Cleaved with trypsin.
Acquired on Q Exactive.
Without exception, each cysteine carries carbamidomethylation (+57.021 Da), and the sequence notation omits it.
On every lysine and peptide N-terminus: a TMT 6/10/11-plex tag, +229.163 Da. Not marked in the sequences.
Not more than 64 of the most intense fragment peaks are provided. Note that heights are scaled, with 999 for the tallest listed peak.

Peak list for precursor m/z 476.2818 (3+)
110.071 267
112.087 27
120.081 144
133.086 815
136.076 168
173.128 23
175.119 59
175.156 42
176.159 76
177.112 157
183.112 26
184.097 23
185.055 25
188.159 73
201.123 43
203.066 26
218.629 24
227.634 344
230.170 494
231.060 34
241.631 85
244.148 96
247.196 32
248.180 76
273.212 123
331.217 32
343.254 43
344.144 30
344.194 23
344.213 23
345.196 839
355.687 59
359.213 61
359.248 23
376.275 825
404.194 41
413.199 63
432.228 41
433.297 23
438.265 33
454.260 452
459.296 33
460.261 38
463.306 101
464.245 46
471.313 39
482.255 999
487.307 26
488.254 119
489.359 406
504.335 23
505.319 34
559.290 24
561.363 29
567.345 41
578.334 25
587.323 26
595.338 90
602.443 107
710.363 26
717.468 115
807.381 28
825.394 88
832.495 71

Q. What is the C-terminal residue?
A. K = lysine.

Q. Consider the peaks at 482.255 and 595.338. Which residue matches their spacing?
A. Spacing 113.083 -> leucine or isoleucine (L/I), residue mass 113.084.

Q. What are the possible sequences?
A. DHIN[+0.9840]DIIK
How sure: confident, 99%
Runners-up: none in contention

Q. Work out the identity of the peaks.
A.
- 376.275: y1
- 489.359: y2
- 602.443: y3
- 717.468: y4
- 832.495: y5
- 345.196: b1
- 482.255: b2
- 241.631: b2(2+)
- 595.338: b3
- 710.363: b4
- 355.687: b4(2+)
- 825.394: b5
- 413.199: b5(2+)
- 359.248: y1-17
- 464.245: b2-18
- 807.381: b5-18
- 404.194: b5-18(2+)
- 454.260: a2
- 567.345: a3
- 203.066: int N[+0.9840]D-28
- 231.060: int N[+0.9840]D
- 344.144: int IN[+0.9840]D
- 110.071: imm H
- 230.170: intact tag

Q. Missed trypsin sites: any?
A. The peptide contains none.

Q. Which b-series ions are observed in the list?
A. b1, b2, b3, b4 and b5.